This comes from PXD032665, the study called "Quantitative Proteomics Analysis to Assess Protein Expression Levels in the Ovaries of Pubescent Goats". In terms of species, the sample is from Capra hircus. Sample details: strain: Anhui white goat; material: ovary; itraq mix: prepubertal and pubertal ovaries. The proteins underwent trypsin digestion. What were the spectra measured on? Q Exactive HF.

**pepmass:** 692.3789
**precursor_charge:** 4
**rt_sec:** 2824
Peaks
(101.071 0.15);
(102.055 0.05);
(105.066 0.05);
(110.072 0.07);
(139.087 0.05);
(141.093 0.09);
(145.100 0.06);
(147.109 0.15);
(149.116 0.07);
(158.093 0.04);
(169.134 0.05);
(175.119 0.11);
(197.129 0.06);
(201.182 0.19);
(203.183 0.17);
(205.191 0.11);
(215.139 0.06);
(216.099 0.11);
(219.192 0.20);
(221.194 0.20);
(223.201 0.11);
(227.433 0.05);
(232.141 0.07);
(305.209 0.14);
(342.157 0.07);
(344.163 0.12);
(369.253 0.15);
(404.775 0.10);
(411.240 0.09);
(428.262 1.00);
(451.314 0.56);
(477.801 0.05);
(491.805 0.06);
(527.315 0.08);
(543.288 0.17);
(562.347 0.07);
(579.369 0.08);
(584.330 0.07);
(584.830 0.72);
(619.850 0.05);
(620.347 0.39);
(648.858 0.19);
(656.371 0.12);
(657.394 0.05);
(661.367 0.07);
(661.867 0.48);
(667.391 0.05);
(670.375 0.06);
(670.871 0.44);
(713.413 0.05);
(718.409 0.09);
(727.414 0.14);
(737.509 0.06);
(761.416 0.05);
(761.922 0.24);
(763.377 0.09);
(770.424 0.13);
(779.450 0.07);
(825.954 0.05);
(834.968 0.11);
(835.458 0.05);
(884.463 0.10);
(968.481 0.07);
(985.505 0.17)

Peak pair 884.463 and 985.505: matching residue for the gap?
The distance between the peaks is 101.042, which fits the residue mass of threonine (T), 101.048.

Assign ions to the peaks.
101.071 [Q immonium] | 158.093 [y1-NH3] | 169.134 [PV-CO internal] | 175.119 [y1] | 197.129 [PV internal] | 215.139 [TL internal] | 216.099 [SQ internal] | 232.141 [y2] | 369.253 [b1²⁺] | 404.775 [b2²⁺] | 411.240 [y4-NH3] | 428.262 [y4] | 491.805 [b3²⁺] | 527.315 [b4²⁺] | 543.288 [y5] | 584.830 [b5²⁺] | 620.347 [b6²⁺] | 656.371 [y6] | 661.867 [b7-H2O²⁺] | 670.871 [b7²⁺] | 718.409 [b8-H2O²⁺] | 727.414 [b8²⁺] | 737.509 [b1] | 761.922 [b9-H2O²⁺] | 770.424 [y7] | 825.954 [b10-H2O²⁺] | 834.968 [b10²⁺] | 884.463 [y8] | 968.481 [y9-NH3] | 985.505 [y9]

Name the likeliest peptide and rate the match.
(itraq8)-K(itraq8)AC(pam)ADATLSQITNNIDPVGR, highly likely

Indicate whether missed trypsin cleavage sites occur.
The sequence shows 1: after K1.